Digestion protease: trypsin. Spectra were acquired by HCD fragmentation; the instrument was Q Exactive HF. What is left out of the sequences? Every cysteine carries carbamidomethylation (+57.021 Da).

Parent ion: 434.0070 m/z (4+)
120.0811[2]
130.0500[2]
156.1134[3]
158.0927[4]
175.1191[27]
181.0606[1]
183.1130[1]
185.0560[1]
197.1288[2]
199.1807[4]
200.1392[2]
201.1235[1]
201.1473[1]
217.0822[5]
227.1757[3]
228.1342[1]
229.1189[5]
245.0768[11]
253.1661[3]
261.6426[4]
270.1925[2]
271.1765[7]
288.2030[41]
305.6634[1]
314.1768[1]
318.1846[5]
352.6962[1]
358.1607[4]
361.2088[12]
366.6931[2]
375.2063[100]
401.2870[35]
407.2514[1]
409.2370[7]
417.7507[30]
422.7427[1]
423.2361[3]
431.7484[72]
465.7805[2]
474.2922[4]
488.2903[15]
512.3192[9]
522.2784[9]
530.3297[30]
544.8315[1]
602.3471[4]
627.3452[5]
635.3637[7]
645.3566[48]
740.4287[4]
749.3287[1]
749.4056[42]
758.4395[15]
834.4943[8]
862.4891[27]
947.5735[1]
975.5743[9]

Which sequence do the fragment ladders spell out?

The precursor at m/z 434.0070, charge 4+, has a neutral mass of 1731.999 Da.

From the C-terminus, the y series, with water plus one proton (19.018) as its origin:
y1 175.1191: +156.1013 = R
y2 288.2030: +113.0839 = L/I
y3 401.2870: +113.0840 = L/I
y4 530.3297: +129.0427 = E
y5 645.3566: +115.0269 = D
y6 758.4395: +113.0829 = L/I
MH+ minus the last y ion: 974.57 = an unassigned stretch

Stepping through the b ions from the N-terminus, beginning from a proton (1.007):
b2 270.1925: +269.1852 = tentatively L/I + R, order unknown
b3 407.2514: +137.0589 = H
b4 522.2784: +115.0270 = D
b5 635.3637: +113.0853 = L/I
b6 749.4056: +114.0419 = N
b7 862.4891: +113.0835 = L/I
b8 975.5743: +113.0852 = L/I

From these steps alone: (269.1852 Da)HDLNLLLDELLR. I and L are not distinguished.

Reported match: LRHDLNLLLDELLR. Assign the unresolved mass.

Gap 269.1852 -> LR (269.185)
Total: 1732.000 Da calculated, 1731.999 Da from the precursor.

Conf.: 99%
Fragment annotation: 158.0927 y_1-17, 175.1191 y_1, 199.1807 internal LL-28, 200.1392 internal LN-28, 201.1235 internal DL-28, 201.1473 y_3^2, 217.0822 internal DE-28, 227.1757 internal LL, 228.1342 internal LN, 229.1189 internal DL, 245.0768 internal DE, 253.1661 b_2-17, 261.6426 b_4^2, 270.1925 b_2, 271.1765 y_2-17, 288.2030 y_2, 314.1768 y_5-18^2, 318.1846 b_5^2, 358.1607 internal LDE, 366.6931 b_6-17^2, 375.2063 b_6^2, 401.2870 y_3, 407.2514 b_3, 422.7427 b_7-18^2, 423.2361 b_7-17^2, 431.7484 b_7^2, 488.2903 b_8^2, 512.3192 y_4-18, 522.2784 b_4, 530.3297 y_4, 544.8315 b_9^2, 602.3471 b_10^2, 627.3452 y_5-18, 635.3637 b_5, 645.3566 y_5, 740.4287 y_6-18, 749.4056 b_6, 758.4395 y_6, 834.4943 a_7, 862.4891 b_7, 947.5735 a_8, 975.5743 b_8